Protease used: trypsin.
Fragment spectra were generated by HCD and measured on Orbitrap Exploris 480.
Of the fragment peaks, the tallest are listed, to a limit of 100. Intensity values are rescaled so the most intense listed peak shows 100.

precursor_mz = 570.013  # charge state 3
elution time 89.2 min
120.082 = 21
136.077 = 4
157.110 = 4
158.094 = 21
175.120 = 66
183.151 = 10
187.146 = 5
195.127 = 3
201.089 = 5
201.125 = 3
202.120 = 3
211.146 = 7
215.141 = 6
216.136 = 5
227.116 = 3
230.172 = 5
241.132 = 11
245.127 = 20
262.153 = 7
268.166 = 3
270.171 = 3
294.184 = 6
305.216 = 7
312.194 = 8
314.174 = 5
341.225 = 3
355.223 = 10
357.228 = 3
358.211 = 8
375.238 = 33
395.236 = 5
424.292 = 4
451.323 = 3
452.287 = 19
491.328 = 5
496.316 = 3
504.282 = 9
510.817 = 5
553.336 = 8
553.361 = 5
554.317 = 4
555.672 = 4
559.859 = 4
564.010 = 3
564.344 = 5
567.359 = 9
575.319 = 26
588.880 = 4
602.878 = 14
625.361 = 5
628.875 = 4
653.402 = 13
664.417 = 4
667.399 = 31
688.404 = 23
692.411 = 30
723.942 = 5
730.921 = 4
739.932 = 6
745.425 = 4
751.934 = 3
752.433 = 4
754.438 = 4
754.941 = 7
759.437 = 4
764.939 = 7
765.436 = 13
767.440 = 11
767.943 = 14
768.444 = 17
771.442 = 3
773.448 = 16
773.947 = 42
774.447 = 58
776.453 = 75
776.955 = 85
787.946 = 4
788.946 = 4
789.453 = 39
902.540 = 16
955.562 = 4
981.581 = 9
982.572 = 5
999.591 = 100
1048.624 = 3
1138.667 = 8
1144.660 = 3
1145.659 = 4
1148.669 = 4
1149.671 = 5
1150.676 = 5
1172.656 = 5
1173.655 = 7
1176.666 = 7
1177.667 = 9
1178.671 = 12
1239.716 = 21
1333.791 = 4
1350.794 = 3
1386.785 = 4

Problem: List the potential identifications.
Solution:
- [TMTpro]-FTRPLTLAELSR (confident, 99%)

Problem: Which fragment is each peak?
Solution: 175.120 (y1), 262.153 (y2), 375.238 (y3), 504.282 (y4), 575.319 (y5), 688.404 (y6), 789.453 (y7), 902.540 (y8), 999.591 (y9), 628.875 (y11(2+)), 452.287 (b1), 553.336 (b2), 355.223 (b3(2+)), 510.817 (b6(2+)), 567.359 (b7(2+)), 602.878 (b8(2+)), 1333.791 (b9), 667.399 (b9(2+)), 723.942 (b10(2+)), 157.110 (y1-H2O), 158.094 (y1-NH3), 245.127 (y2-NH3), 357.228 (y3-H2O), 358.211 (y3-NH3), 771.442 (y7-H2O), 981.581 (y9-H2O), 982.572 (y9-NH3), 1138.667 (y10-NH3), 1239.716 (y11-NH3), 692.411 (b3-NH3), 395.236 (b4-NH3(2+)), 424.292 (a1), 564.010 (precursor-H2O(3+)), 183.151 (internal PL-CO), 187.146 (internal LT-CO), 201.089 (internal AE), 201.125 (internal LS), 211.146 (internal PL), 215.141 (internal LT), 294.184 (internal PLT-H2O), 312.194 (internal PLT), 314.174 (internal LAE), 496.316 (internal PLTLA), 625.361 (internal PLTLAE), 120.082 (imm F), 305.216 (intact tag), 564.344 (precursor-H2O(3+) M+1)

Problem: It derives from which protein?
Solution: Protein KTI12 homolog (Kti12, Q9D1R2), residues 306 to 317.

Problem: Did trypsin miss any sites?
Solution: None were missed.